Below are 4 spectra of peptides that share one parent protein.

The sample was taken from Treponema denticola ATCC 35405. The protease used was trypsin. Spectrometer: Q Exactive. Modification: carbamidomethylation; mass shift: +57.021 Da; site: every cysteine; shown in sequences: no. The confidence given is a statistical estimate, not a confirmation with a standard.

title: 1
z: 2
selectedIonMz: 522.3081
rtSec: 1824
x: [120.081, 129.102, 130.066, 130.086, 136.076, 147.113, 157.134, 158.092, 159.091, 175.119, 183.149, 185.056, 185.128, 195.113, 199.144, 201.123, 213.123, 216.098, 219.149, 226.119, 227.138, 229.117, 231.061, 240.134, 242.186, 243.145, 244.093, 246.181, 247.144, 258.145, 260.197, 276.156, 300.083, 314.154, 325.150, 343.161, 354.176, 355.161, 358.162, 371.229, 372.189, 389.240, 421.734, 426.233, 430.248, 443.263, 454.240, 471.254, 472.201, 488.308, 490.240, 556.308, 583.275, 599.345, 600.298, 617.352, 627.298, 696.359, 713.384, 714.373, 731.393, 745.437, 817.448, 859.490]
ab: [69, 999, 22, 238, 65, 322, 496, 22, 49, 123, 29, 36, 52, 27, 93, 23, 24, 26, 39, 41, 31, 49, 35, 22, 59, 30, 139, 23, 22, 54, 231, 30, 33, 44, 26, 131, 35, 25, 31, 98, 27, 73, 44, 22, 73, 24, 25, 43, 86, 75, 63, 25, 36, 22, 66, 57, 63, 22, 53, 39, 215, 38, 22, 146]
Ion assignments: 147.113: y1 +K | 260.197: y2 +L | 389.240: y3 +E | 488.308: y4 +V | 617.352: y5 +E | 731.393: y6 +N | 859.490: y7 +K | 430.248: y7++ | 185.128: b2 +AI | 556.308: b5 +KNE | 129.102: y1-H2O | 130.086: y1-NH3 | 242.186: y2-H2O | 371.229: y3-H2O | 599.345: y5-H2O | 713.384: y6-H2O | 714.373: y6-NH3 | 421.734: y7-NH3++ | 157.134: a2 | 201.123: int. EV-CO | 216.098: int. NE-CO | 229.117: int. EV | 243.145: int. KN | 244.093: int. NE | 325.150: int. NEV-H2O | 343.161: int. NEV | 354.176: int. KNE-H2O | 358.162: int. EVE | 372.189: int. KNE | 471.254: int. KNEV | 472.201: int. NEVE
Suggested sequence: AIKNEVELK (0.99)

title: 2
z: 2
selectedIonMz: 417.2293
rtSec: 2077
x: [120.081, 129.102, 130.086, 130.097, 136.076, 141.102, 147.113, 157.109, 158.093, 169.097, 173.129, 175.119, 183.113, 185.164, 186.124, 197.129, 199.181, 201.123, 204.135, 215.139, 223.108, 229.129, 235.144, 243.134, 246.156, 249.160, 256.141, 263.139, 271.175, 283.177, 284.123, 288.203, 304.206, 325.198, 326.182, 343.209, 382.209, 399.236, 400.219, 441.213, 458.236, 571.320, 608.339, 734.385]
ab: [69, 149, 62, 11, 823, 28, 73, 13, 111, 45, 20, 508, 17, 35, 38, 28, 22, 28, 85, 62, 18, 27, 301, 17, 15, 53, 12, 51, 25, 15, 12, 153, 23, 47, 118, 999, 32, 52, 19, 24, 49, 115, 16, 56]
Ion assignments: 175.119: y1 +R | 246.156: y2 +A | 343.209: y3 +P | 458.236: y4 +D | 571.320: y5 +I | 734.385: y6 +Y | 263.139: b2 +VY | 157.109: y1-H2O | 158.093: y1-NH3 | 229.129: y2-NH3 | 325.198: y3-H2O | 326.182: y3-NH3 | 441.213: y4-NH3 | 235.144: a2 | 141.102: int. PA-CO | 169.097: int. PA | 284.123: int. DPA | 136.076: Y immonium
Suggested sequence: VYIDPAR (0.99)

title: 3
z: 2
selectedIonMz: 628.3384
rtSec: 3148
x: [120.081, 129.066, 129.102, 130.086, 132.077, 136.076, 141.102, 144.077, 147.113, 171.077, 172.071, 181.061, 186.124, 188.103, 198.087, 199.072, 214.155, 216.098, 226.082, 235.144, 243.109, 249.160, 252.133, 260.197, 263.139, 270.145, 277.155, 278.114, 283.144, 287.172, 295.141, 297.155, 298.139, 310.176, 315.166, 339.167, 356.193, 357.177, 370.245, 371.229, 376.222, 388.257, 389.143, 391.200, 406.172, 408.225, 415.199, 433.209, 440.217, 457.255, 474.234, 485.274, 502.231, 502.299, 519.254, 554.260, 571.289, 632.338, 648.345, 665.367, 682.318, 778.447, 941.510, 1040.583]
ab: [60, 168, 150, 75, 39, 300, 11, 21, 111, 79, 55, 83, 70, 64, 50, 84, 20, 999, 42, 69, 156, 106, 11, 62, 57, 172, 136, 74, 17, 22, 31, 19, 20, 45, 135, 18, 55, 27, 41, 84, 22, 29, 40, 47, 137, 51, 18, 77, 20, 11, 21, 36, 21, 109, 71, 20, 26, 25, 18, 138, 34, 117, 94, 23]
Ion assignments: 147.113: y1 +K | 260.197: y2 +I | 388.257: y3 +Q | 502.299: y4 +N | 665.367: y5 +Y | 778.447: y6 +L | 941.510: y7 +Y | 1040.583: y8 +V | 216.098: b2 +TN | 315.166: b3 +V | 129.102: y1-H2O | 130.086: y1-NH3 | 370.245: y3-H2O | 371.229: y3-NH3 | 485.274: y4-NH3 | 198.087: b2-H2O | 199.072: b2-NH3 | 297.155: b3-H2O | 298.139: b3-NH3 | 188.103: a2 | 287.172: a3 | 235.144: int. VY-CO | 243.109: int. NQ | 249.160: int. YL-CO | 263.139: int. VY | 277.155: int. YL | 278.114: int. YN | 356.193: int. NQI | 376.222: int. VYL | 391.200: int. LYN | 406.172: int. YNQ | 440.217: int. YLY | 519.254: int. LYNQ | 554.260: int. YLYN | 136.076: Y immonium
Suggested sequence: TNVYLYNQIK (0.99)

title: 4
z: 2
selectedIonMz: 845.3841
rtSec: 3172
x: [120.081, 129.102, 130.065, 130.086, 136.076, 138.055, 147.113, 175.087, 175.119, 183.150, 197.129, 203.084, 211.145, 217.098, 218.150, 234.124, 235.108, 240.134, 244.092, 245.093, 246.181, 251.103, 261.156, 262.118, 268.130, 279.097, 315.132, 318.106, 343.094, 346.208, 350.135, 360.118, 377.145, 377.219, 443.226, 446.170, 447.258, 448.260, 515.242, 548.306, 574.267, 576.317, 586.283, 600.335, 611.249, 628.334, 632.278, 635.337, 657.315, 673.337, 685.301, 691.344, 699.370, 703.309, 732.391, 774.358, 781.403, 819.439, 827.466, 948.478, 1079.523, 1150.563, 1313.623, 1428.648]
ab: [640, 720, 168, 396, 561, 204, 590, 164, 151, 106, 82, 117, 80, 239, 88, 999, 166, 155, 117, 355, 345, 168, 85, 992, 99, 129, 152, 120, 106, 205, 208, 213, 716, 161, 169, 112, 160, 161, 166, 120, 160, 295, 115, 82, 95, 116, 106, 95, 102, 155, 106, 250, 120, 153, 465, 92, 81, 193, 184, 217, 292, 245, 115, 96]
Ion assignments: 147.113: y1 +K | 246.181: y2 +V | 377.219: y3 +M | 448.260: y4 +A | 576.317: y6 +GA | 691.344: y7 +D | 819.439: y8 +K | 948.478: y9 +E | 1079.523: y10 +M | 1150.563: y11 +A | 1313.623: y12 +Y | 657.315: y12++ | 1428.648: y13 +D | 262.118: b2 +NF | 377.145: b3 +D | 611.249: b5 +YA | 129.102: y1-H2O | 130.086: y1-NH3 | 673.337: y7-H2O | 245.093: b2-NH3 | 360.118: b3-NH3 | 234.124: a2 | 203.084: int. AM | 235.108: int. YA | 244.092: int. DGA | 251.103: int. DY-CO | 279.097: int. DY | 315.132: int. DGAA | 350.135: int. DYA | 120.081: F immonium | 136.076: Y immonium
Suggested sequence: NFDYAMEKDGAAMVK (0.99)

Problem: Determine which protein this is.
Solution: Peptidase, M24 family protein (TDE_1482, Q73MM6).

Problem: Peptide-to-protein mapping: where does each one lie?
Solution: VYIDPAR (264-270), TNVYLYNQIK (271-280), AIKNEVELK (295-303), NFDYAMEKDGAAMVK (304-318).

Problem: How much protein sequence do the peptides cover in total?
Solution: The sequence coverage is 41 of 585 residues, equal to 7%.